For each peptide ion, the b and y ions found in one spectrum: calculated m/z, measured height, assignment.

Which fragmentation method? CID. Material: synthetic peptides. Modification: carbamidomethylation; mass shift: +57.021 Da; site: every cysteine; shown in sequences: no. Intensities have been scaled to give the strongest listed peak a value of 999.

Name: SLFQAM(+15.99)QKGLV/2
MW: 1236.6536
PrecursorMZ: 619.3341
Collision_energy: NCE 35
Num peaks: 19
231.170 20 y2
348.192 20 b3
416.287 20 y4
475.742 30 b8(2+)
476.250 20 b4
504.253 320 b9(2+)
519.276 150 y9(2+)
544.345 40 y5
547.287 689 b5
560.795 999 b10(2+)
691.381 40 y6
694.323 20 b6
762.418 60 y7
822.381 30 b7
890.476 30 y8
950.476 40 b8
1007.498 140 b9
1037.545 20 y9
1120.582 40 b10

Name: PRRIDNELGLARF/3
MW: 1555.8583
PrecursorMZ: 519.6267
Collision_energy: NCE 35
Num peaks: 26
205.635 40 b3(2+)
253.658 20 y4(2+)
254.161 30 b2
262.177 30 b4(2+)
282.169 10 y5(2+)
319.690 999 b5(2+)
322.187 10 y2
338.711 10 y6(2+)
376.712 70 b6(2+)
393.224 70 y3
403.232 30 y7(2+)
410.262 40 b3
441.233 280 b7(2+)
460.253 10 y8(2+)
497.775 100 b8(2+)
506.309 70 y4
526.286 50 b9(2+)
563.330 310 y5
574.309 20 y10(2+)
582.828 140 b10(2+)
618.346 80 b11(2+)
638.373 20 b5
652.359 60 y11(2+)
676.414 220 y6
805.457 30 y7
919.500 330 y8

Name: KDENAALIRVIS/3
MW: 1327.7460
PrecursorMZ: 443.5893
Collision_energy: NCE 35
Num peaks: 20
219.134 24 y2
279.630 24 b5(2+)
294.197 48 y5(2+)
315.148 169 b6(2+)
350.739 169 y6(2+)
371.690 241 b7(2+)
386.258 36 y7(2+)
421.777 12 y8(2+)
428.232 120 b8(2+)
474.303 108 y4
487.215 12 b4
506.283 108 b9(2+)
543.319 12 y10(2+)
555.817 493 b10(2+)
558.252 169 b5
587.388 289 y5
612.359 999 b11(2+)
629.289 229 b6
700.472 193 y6
742.373 72 b7

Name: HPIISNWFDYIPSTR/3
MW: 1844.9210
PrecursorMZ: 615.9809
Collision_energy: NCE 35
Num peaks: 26
230.629 62 y4(2+)
235.119 12 b2
368.703 12 y6(2+)
424.724 62 b7(2+)
426.217 12 y7(2+)
460.251 961 y4
461.287 150 b4
498.259 87 b8(2+)
499.751 62 y8(2+)
555.772 100 b9(2+)
573.336 100 y5
637.304 350 b10(2+)
649.812 25 y10(2+)
662.362 25 b6
693.328 50 y11(2+)
693.846 999 b11(2+)
736.399 87 y6
806.412 25 y13(2+)
836.412 12 b14(2+)
848.441 137 b7
851.426 162 y7
995.510 25 b8
998.494 37 y8
1110.537 50 b9
1273.600 87 b10
1386.684 12 b11

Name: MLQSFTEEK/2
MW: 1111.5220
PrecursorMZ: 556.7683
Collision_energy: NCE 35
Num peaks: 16
245.132 240 b2
276.155 50 y2
373.190 160 b3
405.198 50 y3
434.706 230 y7(2+)
460.222 50 b4
491.248 90 y8(2+)
506.246 130 y4
607.291 30 b5
653.314 120 y5
708.339 30 b6
740.346 649 y6
837.381 30 b7
868.405 999 y7
966.424 30 b8
981.489 110 y8

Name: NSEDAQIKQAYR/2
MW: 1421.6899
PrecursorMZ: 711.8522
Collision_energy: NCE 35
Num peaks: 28
202.082 20 b2
331.125 70 b3
338.182 150 y2
389.732 20 y6(2+)
409.219 370 y3
443.717 20 b8(2+)
446.152 140 b4
453.761 30 y7(2+)
489.280 569 y8(2+)
507.746 10 b9(2+)
517.189 110 b5
537.278 839 y4
546.793 480 y9(2+)
611.315 360 y10(2+)
624.796 20 b11(2+)
645.247 190 b6
654.831 519 y11(2+)
665.373 999 y5
758.332 270 b7
778.457 639 y6
886.427 40 b8
906.516 460 y7
977.553 599 y8
1014.485 150 b9
1085.522 80 b10
1092.580 390 y9
1221.622 100 y10
1248.585 120 b11

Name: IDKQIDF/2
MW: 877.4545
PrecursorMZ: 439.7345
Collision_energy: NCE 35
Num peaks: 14
166.086 609 y1
229.118 340 b2
281.113 529 y2
299.682 20 b5(2+)
325.679 10 y5(2+)
357.213 539 b3
383.193 20 y6(2+)
394.197 50 y3
485.272 100 b4
522.256 30 y4
598.356 589 b5
650.351 729 y5
713.383 999 b6
765.378 529 y6

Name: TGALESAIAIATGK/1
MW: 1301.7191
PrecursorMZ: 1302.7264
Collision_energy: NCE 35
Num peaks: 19
376.219 14 y4
472.240 128 b5
489.303 185 y5
559.272 29 b6
560.340 385 y6
630.309 157 b7
673.424 214 y7
743.393 357 b8
744.461 171 y8
814.430 999 b9
831.493 357 y9
927.515 671 b10
960.536 114 y10
998.552 385 b11
1073.620 100 y11
1099.599 200 b12
1144.657 143 y12
1156.621 86 b13
1201.679 14 y13

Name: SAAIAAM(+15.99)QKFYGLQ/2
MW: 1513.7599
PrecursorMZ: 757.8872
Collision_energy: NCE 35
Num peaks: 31
230.114 30 b3
260.160 70 y2
317.182 120 y3
343.198 50 b4
414.235 90 b5
442.237 20 y7(2+)
444.734 20 b9(2+)
480.245 200 y4
485.272 90 b6
515.755 30 y8(2+)
518.268 20 b10(2+)
551.273 30 y9(2+)
586.792 50 y10(2+)
599.800 60 b11(2+)
627.314 270 y5
628.311 400 b12(2+)
632.307 160 b7
643.334 240 y11(2+)
678.853 110 y12(2+)
684.853 999 b13(2+)
714.371 110 y13(2+)
883.467 320 y7
888.461 130 b9
1030.503 220 y8
1035.529 320 b10
1101.540 240 y9
1172.577 210 y10
1198.593 410 b11
1255.614 150 b12
1285.661 10 y11
1368.698 450 b13

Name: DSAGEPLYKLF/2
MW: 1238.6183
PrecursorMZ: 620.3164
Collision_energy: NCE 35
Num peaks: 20
203.066 20 b2
274.103 30 b3
331.125 60 b4
407.265 120 y3
455.258 20 y7(2+)
460.167 380 b5
481.235 10 b9(2+)
483.768 10 y8(2+)
519.287 210 y9(2+)
537.777 40 b10(2+)
557.220 30 b6
562.803 40 y10(2+)
570.329 110 y4
670.304 40 b7
683.413 20 y5
780.465 999 y6
833.368 80 b8
909.508 90 y7
966.529 280 y8
1037.567 100 y9